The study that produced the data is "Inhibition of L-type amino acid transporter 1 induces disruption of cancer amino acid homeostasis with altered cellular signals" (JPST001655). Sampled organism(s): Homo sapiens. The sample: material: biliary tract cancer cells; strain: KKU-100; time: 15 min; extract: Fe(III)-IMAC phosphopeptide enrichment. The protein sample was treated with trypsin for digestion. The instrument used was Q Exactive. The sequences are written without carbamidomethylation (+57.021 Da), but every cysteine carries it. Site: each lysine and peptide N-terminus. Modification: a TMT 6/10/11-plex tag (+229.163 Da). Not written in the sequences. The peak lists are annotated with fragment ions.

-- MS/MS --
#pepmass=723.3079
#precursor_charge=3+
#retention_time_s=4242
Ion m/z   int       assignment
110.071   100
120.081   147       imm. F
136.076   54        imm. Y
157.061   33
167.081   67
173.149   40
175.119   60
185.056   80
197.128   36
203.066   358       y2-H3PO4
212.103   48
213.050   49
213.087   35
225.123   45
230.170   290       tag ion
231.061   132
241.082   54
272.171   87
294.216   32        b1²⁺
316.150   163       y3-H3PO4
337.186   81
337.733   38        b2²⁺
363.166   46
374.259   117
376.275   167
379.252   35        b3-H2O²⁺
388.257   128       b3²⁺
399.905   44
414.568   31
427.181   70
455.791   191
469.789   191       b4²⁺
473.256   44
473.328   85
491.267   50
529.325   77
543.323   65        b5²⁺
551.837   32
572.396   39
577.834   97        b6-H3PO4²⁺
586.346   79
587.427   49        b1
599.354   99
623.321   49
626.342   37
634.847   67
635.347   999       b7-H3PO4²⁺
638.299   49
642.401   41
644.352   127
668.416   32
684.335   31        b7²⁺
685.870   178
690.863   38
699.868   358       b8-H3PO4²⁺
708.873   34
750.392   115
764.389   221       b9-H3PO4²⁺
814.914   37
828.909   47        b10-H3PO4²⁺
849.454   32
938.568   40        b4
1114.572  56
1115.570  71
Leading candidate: KSTYFS[Phospho]DEEELS[Phospho]D [99%]
Elemental formula: C82[13C]8H138N16[15N]2O39P2; Precursor mass error: -1.6 ppm; Protein match: Zinc finger CCHC-type and RNA-binding motif-containing protein 1 (ZCRB1, Q8TBF4); Residues: 205-217; Precursor neutral mass: 2166.902 Da